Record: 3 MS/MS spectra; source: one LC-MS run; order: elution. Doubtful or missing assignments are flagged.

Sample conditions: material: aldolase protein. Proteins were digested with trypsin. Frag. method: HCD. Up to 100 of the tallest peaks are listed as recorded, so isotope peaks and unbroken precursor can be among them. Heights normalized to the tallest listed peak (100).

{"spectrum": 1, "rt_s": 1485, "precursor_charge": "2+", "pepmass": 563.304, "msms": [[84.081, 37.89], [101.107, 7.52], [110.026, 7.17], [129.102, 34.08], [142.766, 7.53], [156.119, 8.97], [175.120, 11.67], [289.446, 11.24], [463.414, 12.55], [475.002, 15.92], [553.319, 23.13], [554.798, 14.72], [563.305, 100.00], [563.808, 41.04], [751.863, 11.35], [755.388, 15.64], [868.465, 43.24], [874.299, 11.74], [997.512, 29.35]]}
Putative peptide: KELSDIAH[Carbamidomethyl]R
Certainty: 70%
Precursor neutral mass: 1124.593 Da
Peak labels:
- 175.120: y1
- 553.319: y4
- 755.388: y6
- 868.465: y7
- 997.512: y8
- 101.107: a1
- 554.798: precursor-NH3++
- 563.305: precursor++
- 84.081: imm(K-NH3)
- 563.808: precursor++ isotope

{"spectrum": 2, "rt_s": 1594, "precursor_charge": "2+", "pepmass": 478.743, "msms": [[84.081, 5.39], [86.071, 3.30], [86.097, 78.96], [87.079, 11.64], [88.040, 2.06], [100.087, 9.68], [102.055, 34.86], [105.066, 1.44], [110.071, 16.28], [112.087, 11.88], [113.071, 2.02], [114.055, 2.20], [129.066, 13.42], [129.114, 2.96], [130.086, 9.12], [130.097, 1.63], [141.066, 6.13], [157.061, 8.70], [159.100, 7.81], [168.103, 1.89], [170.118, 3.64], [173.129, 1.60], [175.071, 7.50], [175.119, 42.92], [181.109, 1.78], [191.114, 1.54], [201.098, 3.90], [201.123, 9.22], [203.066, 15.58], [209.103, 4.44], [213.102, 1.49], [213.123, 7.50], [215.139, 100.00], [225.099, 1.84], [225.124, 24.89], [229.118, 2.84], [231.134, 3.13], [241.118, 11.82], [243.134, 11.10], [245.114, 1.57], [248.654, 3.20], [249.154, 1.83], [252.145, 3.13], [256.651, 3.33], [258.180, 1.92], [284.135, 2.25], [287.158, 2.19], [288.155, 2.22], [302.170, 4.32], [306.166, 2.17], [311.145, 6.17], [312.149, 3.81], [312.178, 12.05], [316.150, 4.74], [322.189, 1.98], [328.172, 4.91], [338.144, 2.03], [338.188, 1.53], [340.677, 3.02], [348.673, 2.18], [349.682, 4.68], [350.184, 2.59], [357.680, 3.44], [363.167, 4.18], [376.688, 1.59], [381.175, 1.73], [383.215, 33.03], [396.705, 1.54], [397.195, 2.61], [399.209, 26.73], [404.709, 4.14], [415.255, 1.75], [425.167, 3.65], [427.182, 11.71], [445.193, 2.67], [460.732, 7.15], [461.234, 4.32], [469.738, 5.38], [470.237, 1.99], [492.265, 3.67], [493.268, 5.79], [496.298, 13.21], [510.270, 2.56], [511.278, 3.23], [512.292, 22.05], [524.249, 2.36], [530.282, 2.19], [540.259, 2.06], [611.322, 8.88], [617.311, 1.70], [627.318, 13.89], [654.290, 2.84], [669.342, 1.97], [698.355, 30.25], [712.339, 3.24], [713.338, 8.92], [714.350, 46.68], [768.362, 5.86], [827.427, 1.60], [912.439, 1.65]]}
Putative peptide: ELSDIAH[Oxidation]R
Certainty: 75%
Precursor neutral mass: 955.471 Da
Peak labels:
- 175.119: y1
- 328.172: y2
- 399.209: y3
- 512.292: y4
- 256.651: y4++
- 627.318: y5
- 714.350: y6
- 357.680: y6++
- 827.427: y7
- 243.134: b2
- 445.193: b4
- 311.145: y2-NH3
- 348.673: y6-H2O++
- 225.124: b2-H2O
- 427.182: b4-H2O
- 540.259: b5-H2O
- 102.055: a1
- 215.139: a2
- 302.170: a3
- 469.738: precursor-H2O++
- 173.129: int LS-CO
- 175.071: int SD-CO
- 201.123: int LS
- 203.066: int SD
- 225.099: int AH[Oxidation]
- 229.118: int DI
- 316.150: int LSD
- 86.097: imm(L/I)
- 88.040: imm(D)
- 110.071: imm(H)
- 112.087: imm(R-NH3)
- 129.114: imm(R)
- 470.237: precursor-H2O++ isotope

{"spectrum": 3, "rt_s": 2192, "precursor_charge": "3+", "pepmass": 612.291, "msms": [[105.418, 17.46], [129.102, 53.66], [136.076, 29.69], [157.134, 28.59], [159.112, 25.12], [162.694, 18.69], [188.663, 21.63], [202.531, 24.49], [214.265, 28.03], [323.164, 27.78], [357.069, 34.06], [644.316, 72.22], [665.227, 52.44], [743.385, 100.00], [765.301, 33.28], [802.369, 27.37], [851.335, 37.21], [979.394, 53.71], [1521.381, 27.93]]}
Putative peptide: KLNC[Carbamidomethyl]QVIGASVDSHFC[Carbamidomethyl]
Certainty: 90%
Theoretical neutral mass: 1833.8502 Da
Precursor neutral mass: 1833.851 Da
Peak labels:
- 665.227: y5
- 851.335: y7
- 979.394: y9
- 644.316: b5
- 743.385: b6